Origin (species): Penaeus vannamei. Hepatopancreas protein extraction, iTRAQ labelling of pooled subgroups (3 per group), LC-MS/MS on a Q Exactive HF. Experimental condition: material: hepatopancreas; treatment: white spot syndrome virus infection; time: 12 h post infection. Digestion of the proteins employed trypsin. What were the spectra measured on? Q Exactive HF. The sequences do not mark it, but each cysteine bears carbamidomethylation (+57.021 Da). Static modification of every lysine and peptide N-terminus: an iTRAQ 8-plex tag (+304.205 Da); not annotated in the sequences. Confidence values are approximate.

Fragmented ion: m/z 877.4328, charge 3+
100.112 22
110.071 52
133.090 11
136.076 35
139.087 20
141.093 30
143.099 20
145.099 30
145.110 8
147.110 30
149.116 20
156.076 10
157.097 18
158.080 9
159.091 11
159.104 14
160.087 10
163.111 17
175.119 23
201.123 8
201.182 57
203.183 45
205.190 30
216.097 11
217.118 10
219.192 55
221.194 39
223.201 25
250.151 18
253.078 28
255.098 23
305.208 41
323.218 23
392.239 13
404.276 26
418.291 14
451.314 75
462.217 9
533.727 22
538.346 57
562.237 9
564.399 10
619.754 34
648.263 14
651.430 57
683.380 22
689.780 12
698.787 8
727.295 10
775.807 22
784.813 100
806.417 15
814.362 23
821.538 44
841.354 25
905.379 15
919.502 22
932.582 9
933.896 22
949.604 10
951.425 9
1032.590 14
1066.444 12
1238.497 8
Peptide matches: {"SFCDHDGDGTGDLQGILSK": "confident"}
Modified residues: only the fixed ones; Calculated monoisotopic mass: 2629.2904 Da; Precursor error: -5.2 ppm; Share of listed intensity explained: 44%; Backbone bonds with an ion: 16 of 18; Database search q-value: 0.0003; Precursor neutral mass: 2629.277 Da; Order not shown by the fragments: F2-D4
Peak labels:
  451.31 y1
  538.35 y2
  651.43 y3
  821.54 y5
  949.60 y6
  392.24 b1
  814.36 b4
  951.43 b5
  1066.44 b6
  533.73 b6++
  562.24 b7++
  1238.50 b8
  619.75 b8++
  648.26 b9++
  698.79 b10++
  727.30 b11++
  784.81 b12++
  841.35 b13++
  905.38 b14++
  933.90 b15++
  932.58 y6-NH3
  689.78 b10-H2O++
  775.81 b12-H2O++
  201.12 internal-LS
  216.10 internal-GTG
  110.07 Imm-H